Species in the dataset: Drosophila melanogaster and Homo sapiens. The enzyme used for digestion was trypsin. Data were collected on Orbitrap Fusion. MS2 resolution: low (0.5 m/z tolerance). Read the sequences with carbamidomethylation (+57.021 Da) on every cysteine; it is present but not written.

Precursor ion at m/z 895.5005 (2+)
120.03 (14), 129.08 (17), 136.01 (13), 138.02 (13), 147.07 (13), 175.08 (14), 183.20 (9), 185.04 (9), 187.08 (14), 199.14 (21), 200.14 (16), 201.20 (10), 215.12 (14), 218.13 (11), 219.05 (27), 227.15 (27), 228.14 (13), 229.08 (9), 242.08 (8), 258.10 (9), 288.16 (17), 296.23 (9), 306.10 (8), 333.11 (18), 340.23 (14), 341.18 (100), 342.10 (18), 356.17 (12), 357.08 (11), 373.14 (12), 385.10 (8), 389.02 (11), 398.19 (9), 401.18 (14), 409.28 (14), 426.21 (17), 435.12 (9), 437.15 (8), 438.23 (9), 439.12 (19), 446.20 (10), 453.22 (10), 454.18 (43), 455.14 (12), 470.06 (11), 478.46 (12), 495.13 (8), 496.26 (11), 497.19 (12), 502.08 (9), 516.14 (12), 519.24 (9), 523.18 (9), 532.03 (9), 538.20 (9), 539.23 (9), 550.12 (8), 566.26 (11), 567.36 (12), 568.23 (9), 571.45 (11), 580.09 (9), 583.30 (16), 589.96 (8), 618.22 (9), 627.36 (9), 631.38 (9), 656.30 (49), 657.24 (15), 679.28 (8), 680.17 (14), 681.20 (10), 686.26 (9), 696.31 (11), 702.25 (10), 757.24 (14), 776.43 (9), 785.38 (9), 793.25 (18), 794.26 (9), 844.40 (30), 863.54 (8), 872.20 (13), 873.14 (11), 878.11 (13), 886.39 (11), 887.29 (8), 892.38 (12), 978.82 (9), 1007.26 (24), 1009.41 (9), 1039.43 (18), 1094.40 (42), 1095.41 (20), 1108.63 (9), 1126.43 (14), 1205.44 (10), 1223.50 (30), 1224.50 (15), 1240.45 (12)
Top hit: ILNLLESYSTPLIDAK
How sure: confident
Formula: C82H136N18O26 | Calculated monoisotopic mass: 1788.9873 Da | Intensity explained: 39% | Bonds covered: 12 of 15 | Protein's organism: Drosophila melanogaster | Precursor neutral mass: 1788.986 Da | Order not shown by the fragments: S7-Y8, P11-L12
Identified fragments:
| m/z | ion |
|---|---|
| 341.18 | b3 |
| 656.30 | y6 |
| 454.18 | b4 |
| 1094.40 | y10 |
| 1223.50 | y11 |
| 844.40 | y8 |
| 227.15 | b2 |
| 199.14 | a2 |
| 1095.41 | y10 isotope |
| 333.11 | y3 |
| 426.21 | a4 |
| 1224.50 | y11 isotope |
| 657.24 | y6 isotope |
| 757.24 | y7 |
| 136.01 | Imm-Y |
| 147.07 | y1 |
| 567.36 | b5 |
| 455.14 | b4 isotope |
| 886.39 | prec-18^2+ |
| 218.13 | y2 |
| 696.31 | b6 |
| 446.20 | y4 |
| 437.15 | b4-17 |
| 679.28 | b6-17 |